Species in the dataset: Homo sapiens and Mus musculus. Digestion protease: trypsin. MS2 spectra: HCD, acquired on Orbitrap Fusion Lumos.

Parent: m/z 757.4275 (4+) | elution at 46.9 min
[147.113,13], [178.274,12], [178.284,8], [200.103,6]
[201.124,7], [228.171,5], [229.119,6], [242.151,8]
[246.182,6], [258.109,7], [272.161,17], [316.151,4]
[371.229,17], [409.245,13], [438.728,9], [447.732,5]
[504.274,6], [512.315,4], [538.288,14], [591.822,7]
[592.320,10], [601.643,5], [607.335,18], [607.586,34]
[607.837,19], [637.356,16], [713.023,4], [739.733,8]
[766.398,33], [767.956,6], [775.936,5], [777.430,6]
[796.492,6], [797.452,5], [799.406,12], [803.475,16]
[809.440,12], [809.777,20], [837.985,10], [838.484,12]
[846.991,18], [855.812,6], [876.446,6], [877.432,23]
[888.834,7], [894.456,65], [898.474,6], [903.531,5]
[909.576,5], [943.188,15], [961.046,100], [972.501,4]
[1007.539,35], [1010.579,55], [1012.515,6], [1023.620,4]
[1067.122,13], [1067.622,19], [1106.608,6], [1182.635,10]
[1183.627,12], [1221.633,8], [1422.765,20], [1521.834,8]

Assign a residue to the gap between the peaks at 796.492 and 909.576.
Here the gap is 113.084, a match for leucine or isoleucine (L/I) with its residue mass of 113.084.

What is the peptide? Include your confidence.
SALVKPVTINVGRAGAASLDVIQEVEYVK
P(correct): 99%
Lower-ranked matches: none close

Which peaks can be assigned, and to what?
mz,ion
147.113,y1
200.103,internal-AGA
201.124,internal-VT
228.171,y2-18
229.119,internal-LD
242.151,internal-IQ
246.182,y2
258.109,internal-QE
272.161,b3
316.151,internal-SLD
371.229,b4
409.245,y3
438.728,y7-18^2
447.732,y7^2
504.274,y8^2
512.315,b10^2
538.288,y4
637.356,y5
766.398,y6
767.956,b16^2
796.492,b8
797.452,b24^3
803.475,b17^2
837.985,b18-18^2
838.484,b18-17^2
846.991,b18^2
876.446,y7-18
877.432,y7-17
894.456,y7
903.531,b19^2
909.576,b9
961.046,b20^2
1007.539,y8
1010.579,b21^2
1023.620,b10
1067.122,b22^2
1067.622,b22^2 iso1
1106.608,y9
1221.633,y10